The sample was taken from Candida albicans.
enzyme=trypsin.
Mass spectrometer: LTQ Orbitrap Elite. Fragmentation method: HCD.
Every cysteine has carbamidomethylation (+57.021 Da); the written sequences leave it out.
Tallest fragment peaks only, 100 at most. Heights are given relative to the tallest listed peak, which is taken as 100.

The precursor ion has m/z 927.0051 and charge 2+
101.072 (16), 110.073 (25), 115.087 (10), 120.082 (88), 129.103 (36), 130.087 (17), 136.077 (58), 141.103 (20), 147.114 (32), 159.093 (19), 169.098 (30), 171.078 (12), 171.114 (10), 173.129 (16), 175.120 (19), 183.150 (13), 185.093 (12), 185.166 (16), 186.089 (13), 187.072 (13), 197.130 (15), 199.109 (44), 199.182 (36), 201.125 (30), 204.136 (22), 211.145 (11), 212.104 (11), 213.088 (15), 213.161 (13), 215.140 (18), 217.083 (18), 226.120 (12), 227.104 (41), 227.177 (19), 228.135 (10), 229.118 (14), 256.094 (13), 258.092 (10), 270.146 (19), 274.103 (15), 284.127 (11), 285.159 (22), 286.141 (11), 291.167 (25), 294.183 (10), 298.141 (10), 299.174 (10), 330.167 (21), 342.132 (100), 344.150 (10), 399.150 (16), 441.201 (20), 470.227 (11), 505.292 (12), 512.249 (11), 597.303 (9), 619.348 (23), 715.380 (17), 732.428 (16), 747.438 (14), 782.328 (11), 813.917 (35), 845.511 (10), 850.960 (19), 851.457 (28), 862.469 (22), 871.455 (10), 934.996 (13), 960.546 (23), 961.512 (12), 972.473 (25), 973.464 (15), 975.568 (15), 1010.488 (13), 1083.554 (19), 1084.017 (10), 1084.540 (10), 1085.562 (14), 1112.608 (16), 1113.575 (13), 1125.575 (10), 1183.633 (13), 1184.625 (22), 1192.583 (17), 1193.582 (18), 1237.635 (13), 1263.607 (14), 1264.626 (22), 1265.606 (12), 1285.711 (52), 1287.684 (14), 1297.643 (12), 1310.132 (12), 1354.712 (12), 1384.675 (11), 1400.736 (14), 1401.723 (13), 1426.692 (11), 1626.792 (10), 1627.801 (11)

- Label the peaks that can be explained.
  m/z 129.10: y1-H2O
m/z 130.09: y1-NH3
m/z 147.11: y1
m/z 199.18: a2
m/z 204.14: y2
m/z 227.18: b2
m/z 291.17: y3
m/z 505.29: y5
m/z 619.35: y6
m/z 732.43: y7
m/z 813.92: y15++
m/z 845.51: y8
m/z 960.55: y9
m/z 1285.71: y12
m/z 1400.74: y13

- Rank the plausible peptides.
  LLPEDPDLDIINTLSGK
How sure: 0.99
Alternative assignments: none found

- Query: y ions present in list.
  y1, y2, y3, y5, y6, y7, y8, y9, y12, y13 and y15.

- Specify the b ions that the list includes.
  b2.

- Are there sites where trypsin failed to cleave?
  None present.

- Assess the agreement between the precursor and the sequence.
  A theoretical m/z of 926.9988 puts the error at +6.8 ppm.